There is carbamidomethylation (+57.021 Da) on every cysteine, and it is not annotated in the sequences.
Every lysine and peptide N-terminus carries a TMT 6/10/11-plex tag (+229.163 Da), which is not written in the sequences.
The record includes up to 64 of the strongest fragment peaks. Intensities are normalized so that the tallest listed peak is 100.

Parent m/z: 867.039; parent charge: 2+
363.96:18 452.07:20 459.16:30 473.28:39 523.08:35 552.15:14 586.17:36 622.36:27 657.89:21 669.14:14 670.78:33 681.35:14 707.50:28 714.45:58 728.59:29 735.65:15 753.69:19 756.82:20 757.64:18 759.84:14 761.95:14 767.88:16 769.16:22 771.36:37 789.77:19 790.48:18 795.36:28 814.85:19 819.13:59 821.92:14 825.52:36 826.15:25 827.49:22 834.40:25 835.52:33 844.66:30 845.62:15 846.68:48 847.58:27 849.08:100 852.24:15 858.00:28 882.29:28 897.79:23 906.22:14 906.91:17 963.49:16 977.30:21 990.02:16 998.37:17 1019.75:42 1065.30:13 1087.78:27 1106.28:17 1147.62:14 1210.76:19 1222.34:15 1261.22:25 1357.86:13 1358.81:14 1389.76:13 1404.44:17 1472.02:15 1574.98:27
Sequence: SGVLQLGNIVFK - 99%
Calculated monoisotopic mass: 1732.0653 Da
Matched intensity: 23%
Cleavages seen: 8 of 11
Protein: Myosin-9 (MYH9, P35579)
Location: 344-355
Observed mass: 1732.063 Da
Specificity: one end was not made by the enzyme
Order taken from the database: S1-V3, G7-N8
Labelled peaks: 473.28: b3; 523.08: y2; 586.17: b4; 622.36: y3; 714.45: b5; 735.65: y4; 827.49: b6; 858.00: prec-H2O²⁺; 998.37: b8; 1019.75: y7; 1147.62: y8; 1210.76: b10; 1357.86: b11

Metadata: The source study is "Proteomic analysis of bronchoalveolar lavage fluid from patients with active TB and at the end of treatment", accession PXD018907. Taxon: Homo sapiens. Recorded for this sample: material: bronchoalveolar lavage fluid supernatant; mixed groups: active TB pretreatment and end of treatment in one TMT set; extract: albumin and IgG depleted, C18 StageTip fractionated peptides; fraction: fraction 10. The digestion used trypsin. Spectra from Orbitrap Fusion Lumos, fragmentation method CID. Expect fragment mass errors of up to 0.5 m/z.